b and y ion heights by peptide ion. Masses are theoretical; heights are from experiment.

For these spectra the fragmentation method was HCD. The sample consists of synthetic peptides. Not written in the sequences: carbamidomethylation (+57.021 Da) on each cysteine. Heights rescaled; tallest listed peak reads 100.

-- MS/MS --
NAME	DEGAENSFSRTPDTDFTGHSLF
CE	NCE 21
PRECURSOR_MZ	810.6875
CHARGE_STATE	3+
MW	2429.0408
mass/charge  Rel. Int.  assignment
166.086  20  y1
245.077  60  b2
279.170  4  y2
302.098  46  b3
373.135  35  b4
502.178  24  b5
503.261  4  y4
547.231  10  b10++
560.283  10  y5
597.755  25  b11++
616.221  7  b6
618.780  25  y11++
661.330  10  y6
669.304  4  y12++
703.253  7  b7
703.795  10  b13++
747.355  17  y13++
754.318  8  b14++
790.871  35  y14++
808.399  10  y7
811.832  8  b15++
864.405  41  y15++
907.921  44  y16++
923.426  9  y8
964.942  79  y17++
1024.473  8  y9
1029.464  81  y18++
1064.982  17  y19++
1076.446  7  b20++
1093.493  100  y20++
1132.988  12  b21++
1194.502  7  b11
1236.553  19  y11

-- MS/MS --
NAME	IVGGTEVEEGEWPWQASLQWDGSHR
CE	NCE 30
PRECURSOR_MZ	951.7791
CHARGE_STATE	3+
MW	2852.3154
mass/charge  Rel. Int.  assignment
175.119  34  y1
213.160  57  b2
270.181  23  b3
456.231  100  y4
543.260  11  y9++
571.258  41  y5
757.338  64  y6
784.374  80  y13++
785.404  11  b8
877.413  48  y14++
885.396  66  y7
970.445  24  y16++
998.480  32  y8
1034.967  9  y17++
1085.512  83  y9
1100.511  10  b11
1156.549  89  y10
1284.608  55  y11
1286.590  11  b12
1321.089  32  y23++
1470.687  10  y12
1567.740  71  y13

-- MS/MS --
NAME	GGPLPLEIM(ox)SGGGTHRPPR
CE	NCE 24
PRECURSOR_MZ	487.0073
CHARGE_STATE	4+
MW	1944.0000
mass/charge  Rel. Int.  assignment
115.050  1  b2
175.119  1  y1
212.103  14  b3
312.170  1  y9+++
325.187  9  b4
341.181  2  y10+++
390.193  6  y11+++
422.240  2  b5
427.888  8  y12+++
439.241  2  y8++
467.752  8  y9++
470.902  1  y13+++
508.596  2  y14+++
511.268  32  y10++
540.947  100  y15+++
578.642  3  y16+++
584.786  15  y11++
610.993  2  y17+++
641.328  4  y12++
664.366  5  b7
705.849  7  y13++
762.391  2  y14++
777.451  2  b8
810.917  2  y15++